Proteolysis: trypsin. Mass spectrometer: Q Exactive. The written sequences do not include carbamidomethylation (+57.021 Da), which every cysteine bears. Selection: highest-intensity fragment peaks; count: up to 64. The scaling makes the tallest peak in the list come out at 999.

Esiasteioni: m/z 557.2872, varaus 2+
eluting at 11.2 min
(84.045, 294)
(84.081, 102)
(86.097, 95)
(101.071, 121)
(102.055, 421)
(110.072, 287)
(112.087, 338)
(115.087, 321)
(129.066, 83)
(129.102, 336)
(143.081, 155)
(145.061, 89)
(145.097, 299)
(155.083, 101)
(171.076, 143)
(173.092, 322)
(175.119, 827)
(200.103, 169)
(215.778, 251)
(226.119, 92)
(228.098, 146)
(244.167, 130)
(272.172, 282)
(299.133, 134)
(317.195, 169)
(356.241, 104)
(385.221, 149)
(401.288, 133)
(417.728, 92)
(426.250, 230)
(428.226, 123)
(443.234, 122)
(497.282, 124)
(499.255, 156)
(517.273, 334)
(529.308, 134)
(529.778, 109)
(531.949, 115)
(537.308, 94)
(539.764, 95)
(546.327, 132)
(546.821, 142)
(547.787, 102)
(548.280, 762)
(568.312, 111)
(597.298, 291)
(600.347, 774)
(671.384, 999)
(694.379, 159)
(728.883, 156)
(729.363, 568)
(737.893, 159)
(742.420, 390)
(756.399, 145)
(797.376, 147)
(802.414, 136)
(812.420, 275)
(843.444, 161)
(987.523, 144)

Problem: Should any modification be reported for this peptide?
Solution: No, none to report.

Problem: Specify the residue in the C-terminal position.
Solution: R = arginine.

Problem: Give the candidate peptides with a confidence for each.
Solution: {"VERPDAEAAR": "secure"}

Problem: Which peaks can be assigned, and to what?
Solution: 175.12 y1, 548.28 prec-H2O^2, 729.36 y7, 102.06 immonium E, 112.09 immonium R-NH3, 517.27 y5, 84.05 immonium E-H2O, 597.30 b5, 317.20 y3, 499.26 y5-H2O, 385.22 b3, 797.38 b7, 428.23 y4-H2O, 443.23 y8^2